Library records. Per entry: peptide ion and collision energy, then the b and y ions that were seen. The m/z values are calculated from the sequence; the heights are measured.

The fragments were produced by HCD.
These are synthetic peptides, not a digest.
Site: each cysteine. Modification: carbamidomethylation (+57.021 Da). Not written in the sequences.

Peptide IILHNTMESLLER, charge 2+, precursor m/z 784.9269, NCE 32
175.119|23 [y1]
227.175|54 [b2]
304.162|4 [y2]
340.259|7 [b3]
417.246|9 [y3]
439.226|1 [y7 2+]
477.318|13 [b4]
530.330|6 [y4]
591.361|6 [b5]
615.301|99 [y10 2+]
617.362|21 [y5]
671.843|21 [y11 2+]
692.409|6 [b6]
728.385|4 [y12 2+]
746.404|17 [y6]
823.449|2 [b7]
877.445|15 [y7]
952.492|2 [b8]
978.492|43 [y8]
1039.524|1 [b9]
1092.535|100 [y9]
1152.608|1 [b10]
1229.594|26 [y10]
1342.678|17 [y11]
1394.735|1 [b12]
1455.762|1 [y12]

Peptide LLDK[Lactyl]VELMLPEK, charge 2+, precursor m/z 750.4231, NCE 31
147.113|36 [y1]
227.175|13 [b2]
342.202|20 [b3]
373.208|100 [y3]
486.292|24 [y4]
564.323|3 [b9 2+]
617.333|8 [y5]
730.417|11 [y6]
859.459|30 [y7]
958.528|26 [y8]
1158.644|20 [y9]
1273.671|13 [y10]

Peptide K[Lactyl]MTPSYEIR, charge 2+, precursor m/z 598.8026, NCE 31
175.119|9 [y1]
288.203|21 [y2]
332.164|41 [b2]
334.174|1 [y5 2+]
382.701|9 [y6 2+]
417.246|3 [y3]
433.212|59 [b3]
580.309|4 [y4]
667.341|10 [y5]
764.394|100 [y6]
865.441|81 [y7]
909.402|1 [b7]
996.482|23 [y8]
1022.486|1 [b8]

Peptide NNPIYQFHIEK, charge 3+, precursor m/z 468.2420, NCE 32
147.113|100 [y1]
229.093|51 [b2]
263.653|8 [y4 2+]
276.155|24 [y2]
326.146|2 [b3]
337.187|7 [y5 2+]
389.239|37 [y3]
439.230|4 [b4]
482.748|59 [y7 2+]
526.298|33 [y4]
539.290|33 [y8 2+]
587.816|75 [y9 2+]
644.838|9 [y10 2+]
673.367|32 [y5]
801.425|42 [y6]
964.489|92 [y7]
1077.573|29 [y8]

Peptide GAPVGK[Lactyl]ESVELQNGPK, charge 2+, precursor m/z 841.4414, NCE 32
129.066|11 [b2]
147.113|26 [y1]
226.119|65 [b3]
244.166|3 [y2]
301.187|12 [y3]
325.187|10 [b4]
415.230|16 [y4]
543.289|29 [y5]
582.325|19 [b6]
656.373|25 [y6]
679.352|10 [y12 2+]
711.367|6 [b7]
728.886|3 [y13 2+]
768.389|17 [b15 2+]
777.412|100 [y14 2+]
785.415|20 [y7]
798.399|9 [b8]
812.931|4 [y15 2+]
884.484|20 [y8]
897.468|1 [b9]
971.516|58 [y9]
1026.510|3 [b10]
1100.558|57 [y10]
1300.674|7 [y11]
1357.696|86 [y12]
1381.696|2 [b13]
1456.764|1 [y13]

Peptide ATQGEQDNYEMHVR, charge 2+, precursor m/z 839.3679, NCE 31
173.092|19 [b2]
175.119|100 [y1]
274.187|34 [y2]
301.151|13 [b3]
358.172|20 [b4]
411.246|58 [y3]
487.215|3 [b5]
542.287|32 [y4]
596.264|3 [y9 2+]
615.273|2 [b6]
671.329|16 [y5]
752.312|1 [b13 2+]
834.393|15 [y6]
948.436|32 [y7]
1063.463|21 [y8]
1191.521|23 [y9]
1267.490|2 [b11]
1320.564|5 [y10]
1377.585|5 [y11]

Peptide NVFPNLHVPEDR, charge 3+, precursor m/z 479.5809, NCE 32
175.119|60 [y1]
210.098|2 [y3 2+]
214.119|50 [b2]
258.624|1 [y4 2+]
290.146|42 [y2]
361.187|20 [b3]
376.688|15 [y6 2+]
433.230|11 [y7 2+]
490.251|21 [y8 2+]
516.241|100 [y4]
538.778|51 [y9 2+]
612.312|58 [y10 2+]
615.310|38 [y5]
752.369|44 [y6]
822.426|1 [b7]
865.453|8 [y7]
979.496|13 [y8]
1076.548|3 [y9]

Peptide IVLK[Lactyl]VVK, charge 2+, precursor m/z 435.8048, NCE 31
147.113|13 [y1]
213.160|27 [b2]
246.181|7 [y2]
273.186|1 [y4 2+]
326.244|1 [b3]
329.729|3 [y5 2+]
345.250|12 [y3]
379.263|5 [y6 2+]
526.360|1 [b4]
545.366|20 [y4]
625.428|1 [b5]
658.450|100 [y5]
724.497|1 [b6]
757.518|40 [y6]

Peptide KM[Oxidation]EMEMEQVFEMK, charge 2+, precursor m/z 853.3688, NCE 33
147.113|83 [y1]
276.138|24 [b2]
278.153|100 [y2]
407.196|43 [y3]
554.264|61 [y4]
576.740|16 [b9 2+]
653.333|35 [y5]
715.804|33 [y11 2+]
1053.405|24 [b8]
1301.557|22 [y10]
1430.600|41 [y11]

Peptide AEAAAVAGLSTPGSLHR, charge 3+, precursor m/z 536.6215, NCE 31
175.119|100 [y1]
201.087|51 [b2]
213.135|2 [y3 2+]
272.124|80 [b3]
312.178|5 [y2]
333.688|31 [y6 2+]
343.161|23 [b4]
414.198|8 [b5]
425.262|4 [y3]
427.728|4 [y8 2+]
484.270|1 [y9 2+]
512.780|7 [y10 2+]
513.267|13 [b6]
548.299|3 [y11 2+]
569.315|8 [y5]
584.304|3 [b7]
597.833|5 [y12 2+]
633.352|5 [y13 2+]
641.325|10 [b8]
666.368|91 [y6]
704.389|2 [y15 2+]
717.373|3 [b16 2+]
754.409|3 [b9]
767.416|19 [y7]
841.441|2 [b10]
854.448|44 [y8]
967.532|11 [y9]
1024.553|27 [y10]
1095.591|17 [y11]
1194.659|1 [y12]

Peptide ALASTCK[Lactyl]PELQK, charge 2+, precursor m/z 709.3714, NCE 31
147.113|22 [y1]
185.128|100 [b2]
256.166|26 [b3]
275.171|7 [y2]
343.198|7 [b4]
388.255|11 [y3]
614.351|84 [y5]
814.467|16 [y6]
1143.571|1 [b10]